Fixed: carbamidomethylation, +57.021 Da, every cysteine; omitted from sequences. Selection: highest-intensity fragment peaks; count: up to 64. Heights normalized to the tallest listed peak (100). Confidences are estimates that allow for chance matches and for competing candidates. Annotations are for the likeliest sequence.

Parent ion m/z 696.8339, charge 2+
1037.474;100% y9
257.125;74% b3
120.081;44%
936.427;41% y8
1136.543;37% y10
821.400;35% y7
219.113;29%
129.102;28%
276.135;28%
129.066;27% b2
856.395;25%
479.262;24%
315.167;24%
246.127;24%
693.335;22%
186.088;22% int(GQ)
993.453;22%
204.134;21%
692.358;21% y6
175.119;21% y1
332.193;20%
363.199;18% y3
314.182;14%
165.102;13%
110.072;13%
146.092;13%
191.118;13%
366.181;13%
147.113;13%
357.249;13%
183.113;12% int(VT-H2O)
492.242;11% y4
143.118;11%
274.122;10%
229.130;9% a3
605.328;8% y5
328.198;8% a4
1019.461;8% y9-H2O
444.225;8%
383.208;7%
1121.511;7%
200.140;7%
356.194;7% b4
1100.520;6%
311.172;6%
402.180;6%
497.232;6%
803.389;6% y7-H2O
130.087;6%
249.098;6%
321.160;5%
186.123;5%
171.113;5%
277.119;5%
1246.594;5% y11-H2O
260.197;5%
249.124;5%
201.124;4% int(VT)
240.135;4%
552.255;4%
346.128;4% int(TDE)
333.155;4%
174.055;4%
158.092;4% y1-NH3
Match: AGQVTDESLESTR - secure, 99%
Calculated monoisotopic mass: 1391.6529 Da | Intensity explained: 47% | Bond coverage: 10 of 12 | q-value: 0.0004 | Measured neutral mass: 1391.653 Da | Stretches of unproven order: A1-G2, S11-T12

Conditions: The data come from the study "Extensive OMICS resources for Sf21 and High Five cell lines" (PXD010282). Species listed for the study: Spodoptera frugiperda and Trichoplusia ni. Proteolysis was carried out with trypsin. Charge deconvolution was applied to those fragments whose charge was readable.